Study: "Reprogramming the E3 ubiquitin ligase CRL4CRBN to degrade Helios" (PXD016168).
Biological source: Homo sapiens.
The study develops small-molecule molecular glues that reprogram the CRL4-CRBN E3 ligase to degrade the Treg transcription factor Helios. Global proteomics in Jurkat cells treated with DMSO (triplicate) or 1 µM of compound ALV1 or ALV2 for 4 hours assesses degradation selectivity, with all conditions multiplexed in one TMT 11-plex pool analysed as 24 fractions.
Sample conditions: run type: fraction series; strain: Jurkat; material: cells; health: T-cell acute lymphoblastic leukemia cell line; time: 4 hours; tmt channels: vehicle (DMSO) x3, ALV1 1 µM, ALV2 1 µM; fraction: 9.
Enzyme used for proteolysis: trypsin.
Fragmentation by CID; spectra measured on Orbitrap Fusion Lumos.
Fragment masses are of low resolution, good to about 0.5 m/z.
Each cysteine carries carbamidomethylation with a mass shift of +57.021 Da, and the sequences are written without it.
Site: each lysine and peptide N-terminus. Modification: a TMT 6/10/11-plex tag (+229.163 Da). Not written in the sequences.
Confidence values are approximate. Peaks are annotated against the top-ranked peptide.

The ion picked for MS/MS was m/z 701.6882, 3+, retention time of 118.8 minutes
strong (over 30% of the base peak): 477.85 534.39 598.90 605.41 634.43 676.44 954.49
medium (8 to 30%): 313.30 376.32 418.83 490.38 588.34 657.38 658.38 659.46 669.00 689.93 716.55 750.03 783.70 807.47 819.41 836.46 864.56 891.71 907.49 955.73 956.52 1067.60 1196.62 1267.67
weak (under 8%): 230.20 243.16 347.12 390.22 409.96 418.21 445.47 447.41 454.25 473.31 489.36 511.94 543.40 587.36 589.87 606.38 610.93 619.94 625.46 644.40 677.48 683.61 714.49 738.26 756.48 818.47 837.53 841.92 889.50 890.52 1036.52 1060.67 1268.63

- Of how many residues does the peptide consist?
  It has 14 residues.

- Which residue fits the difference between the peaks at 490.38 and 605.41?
  The step is 115.03; aspartate (D) has residue mass 115.03 and matches it.

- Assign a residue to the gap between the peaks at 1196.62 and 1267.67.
  The observed gap, 71.05, agrees with the residue mass of alanine (A), 71.04.

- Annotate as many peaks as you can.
  b8^2 598.90, b9^2 634.43, b7^2 534.39, y3 605.41, b6 954.49, y4 676.44, b6^2 477.85, y5 836.46, b5 807.47, b7 1067.60, y2 490.38, b8 1196.62, y1 376.32, b9 1267.67, y6 907.49, y3-NH3 588.34, y4-NH3 659.46, y5^2 418.83, y5-NH3 819.41, b11^2 750.03, b13^2 864.56, b10^2 714.49, y5-H2O 818.47, b4 644.40, y7 1036.52, b2 418.21, y3-H2O 587.36, y6^2 454.25, a2 390.22, y2-NH3 473.31, y6-NH3 890.52, y3 iso1 606.38, b8-H2O^2 589.87, b9 iso1 1268.63, y5 iso1 837.53, y4 iso1 677.48, b9-H2O^2 625.46, y6-H2O 889.50

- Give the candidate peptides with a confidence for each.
  1. STPEYFLEACADNK, 99%

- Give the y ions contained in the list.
  y1, y2, y3, y4, y5, y6 and y7.